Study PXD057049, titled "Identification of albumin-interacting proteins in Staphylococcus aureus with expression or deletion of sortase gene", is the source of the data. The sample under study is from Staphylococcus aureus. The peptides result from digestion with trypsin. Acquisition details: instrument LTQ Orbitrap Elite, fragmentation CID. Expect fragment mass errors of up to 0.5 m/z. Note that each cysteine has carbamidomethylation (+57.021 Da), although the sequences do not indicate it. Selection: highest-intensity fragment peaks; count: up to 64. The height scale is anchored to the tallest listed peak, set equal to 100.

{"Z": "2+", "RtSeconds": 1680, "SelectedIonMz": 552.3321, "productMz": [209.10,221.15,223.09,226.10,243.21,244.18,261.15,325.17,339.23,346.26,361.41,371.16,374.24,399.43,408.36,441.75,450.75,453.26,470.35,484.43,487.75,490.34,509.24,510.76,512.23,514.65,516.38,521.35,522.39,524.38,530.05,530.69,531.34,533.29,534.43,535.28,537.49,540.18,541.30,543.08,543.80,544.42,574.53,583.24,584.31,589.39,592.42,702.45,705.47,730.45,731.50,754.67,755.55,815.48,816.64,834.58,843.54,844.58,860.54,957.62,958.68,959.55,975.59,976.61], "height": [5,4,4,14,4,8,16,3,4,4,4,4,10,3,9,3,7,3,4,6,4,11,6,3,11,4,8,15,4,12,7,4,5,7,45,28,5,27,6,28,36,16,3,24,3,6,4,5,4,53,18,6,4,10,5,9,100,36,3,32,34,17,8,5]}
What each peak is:
261.15	y2
374.24	y3
521.35	y4
592.42	y5
705.47	y6
834.58	y7
512.23	b4
583.24	b5
730.45	b6
843.54	b7
957.62	b8
243.21	y2-H2O
244.18	y2-NH3
371.16	a3
702.45	a6
543.80	parent-H2O^2+
522.39	y4 isotope
584.31	b5 isotope
731.50	b6 isotope
844.58	b7 isotope
Call: IRELAFLNK (almost certain)
Modified residues: none
Calculated mass: 1102.6499 Da
Share of listed intensity explained: 49%
Bond coverage: 7 of 8
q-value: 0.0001
Residues the ladder does not order: I1-R2